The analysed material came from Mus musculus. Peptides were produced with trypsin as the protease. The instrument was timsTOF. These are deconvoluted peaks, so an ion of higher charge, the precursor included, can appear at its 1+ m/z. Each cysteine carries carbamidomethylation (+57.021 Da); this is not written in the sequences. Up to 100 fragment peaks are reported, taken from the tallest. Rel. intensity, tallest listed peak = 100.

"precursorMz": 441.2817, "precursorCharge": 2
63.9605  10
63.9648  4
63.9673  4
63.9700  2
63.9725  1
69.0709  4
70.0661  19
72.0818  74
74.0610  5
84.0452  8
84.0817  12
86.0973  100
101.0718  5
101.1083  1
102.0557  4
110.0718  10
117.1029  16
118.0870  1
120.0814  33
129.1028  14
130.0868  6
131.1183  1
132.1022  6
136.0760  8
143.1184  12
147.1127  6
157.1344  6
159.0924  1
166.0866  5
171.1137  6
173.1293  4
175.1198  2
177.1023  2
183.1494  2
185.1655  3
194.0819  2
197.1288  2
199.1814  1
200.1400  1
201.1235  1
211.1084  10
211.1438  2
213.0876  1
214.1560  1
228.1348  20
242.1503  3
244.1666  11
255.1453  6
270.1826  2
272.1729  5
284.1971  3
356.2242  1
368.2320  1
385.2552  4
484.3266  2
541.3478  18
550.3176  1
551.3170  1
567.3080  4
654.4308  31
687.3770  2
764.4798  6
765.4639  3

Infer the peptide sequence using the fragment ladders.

Neutral mass 880.549 Da (precursor m/z 441.2817, 2+).

Beginning at water plus a proton (19.018), read the y ions from the C-terminus:
y1 175.1198: +156.1020 = R
y2 272.1729: +97.0531 = P
y3 385.2552: +113.0823 = L/I
y4 484.3266: +99.0714 = V
y5 541.3478: +57.0212 = G
y6 654.4308: +113.0830 = L/I
Remainder from the last y ion to MH+: 227.13 = a gap consistent with A + R, or L/I + N, or Q + V

Sequence with mass gaps: <gap 227.13>LGVLPR. Mass does not tell L from I, so L stands for either.

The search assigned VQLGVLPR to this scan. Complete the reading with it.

VQ weighs 227.127, for the gap of 227.13.
The peptide's calculated mass is 880.549 Da.

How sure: 99%
Marked peaks:
175.12  y1
272.17  y2
385.26  y3
484.33  y4
541.35  y5
654.43  y6
228.13  b2
255.15  y2-NH3
368.23  y3-NH3
765.46  y7-NH3
211.11  b2-NH3
200.14  a2
143.12  LG-CO internal
171.11  LG internal
183.15  LP-CO internal
211.14  LP internal
214.16  QL-CO internal
242.15  QL internal
270.18  LGV internal
70.07  imm P
72.08  imm V
84.05  imm Q-NH3
86.10  imm L/I
101.07  imm Q